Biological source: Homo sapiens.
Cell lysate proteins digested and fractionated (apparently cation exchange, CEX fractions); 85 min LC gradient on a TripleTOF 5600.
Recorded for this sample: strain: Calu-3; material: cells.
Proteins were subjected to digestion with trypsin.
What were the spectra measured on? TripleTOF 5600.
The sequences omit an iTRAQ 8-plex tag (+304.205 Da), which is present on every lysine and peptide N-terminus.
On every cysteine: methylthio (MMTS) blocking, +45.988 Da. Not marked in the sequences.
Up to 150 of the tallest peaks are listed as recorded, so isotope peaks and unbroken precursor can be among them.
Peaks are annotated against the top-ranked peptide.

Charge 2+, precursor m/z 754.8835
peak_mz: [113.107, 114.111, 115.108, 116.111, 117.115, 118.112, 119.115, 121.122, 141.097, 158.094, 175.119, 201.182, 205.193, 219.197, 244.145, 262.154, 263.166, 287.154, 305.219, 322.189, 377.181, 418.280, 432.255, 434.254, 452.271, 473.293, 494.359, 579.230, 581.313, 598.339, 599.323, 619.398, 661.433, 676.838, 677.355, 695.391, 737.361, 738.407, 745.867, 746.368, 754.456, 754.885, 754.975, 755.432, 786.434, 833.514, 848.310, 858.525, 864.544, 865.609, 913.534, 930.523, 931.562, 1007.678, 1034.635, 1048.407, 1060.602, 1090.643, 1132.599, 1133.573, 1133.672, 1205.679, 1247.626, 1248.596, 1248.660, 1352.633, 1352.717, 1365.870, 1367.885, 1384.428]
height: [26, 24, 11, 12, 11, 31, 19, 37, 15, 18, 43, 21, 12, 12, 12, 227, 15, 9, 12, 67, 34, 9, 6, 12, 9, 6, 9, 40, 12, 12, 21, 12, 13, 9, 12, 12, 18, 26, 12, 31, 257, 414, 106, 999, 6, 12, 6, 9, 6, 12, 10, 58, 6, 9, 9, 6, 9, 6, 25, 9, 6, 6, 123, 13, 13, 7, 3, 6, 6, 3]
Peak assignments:
y1	175.119
y2	262.154
y3	377.181
y5	579.230
b3	661.433
b6	930.523
b8	1132.599
b9	1247.626
y1-NH3	158.094
y2-H2O	244.145
precursor-H2O++	745.867
precursor-NH3++	746.368
precursor++	754.885
tag reporter	113.107
tag reporter	114.111
tag reporter	115.108
tag reporter	116.111
tag reporter	117.115
tag reporter	118.112
tag reporter	119.115
tag reporter	121.122
Sequence: ISRPGDSDDSR (confident)
PTMs: only the fixed ones
Chemical formula: C53[13C]7H101N20[15N]O24
Backbone bonds with an ion: 5 of 10
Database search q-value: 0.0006
Source protein: Heterogeneous nuclear ribonucleoprotein L (HNRNPL, P14866)
Location: 179-189
Protein's organism: Homo sapiens
Neutral mass: 1507.752 Da
Stretches of unproven order: I1-R3, P4-D6, S7-D8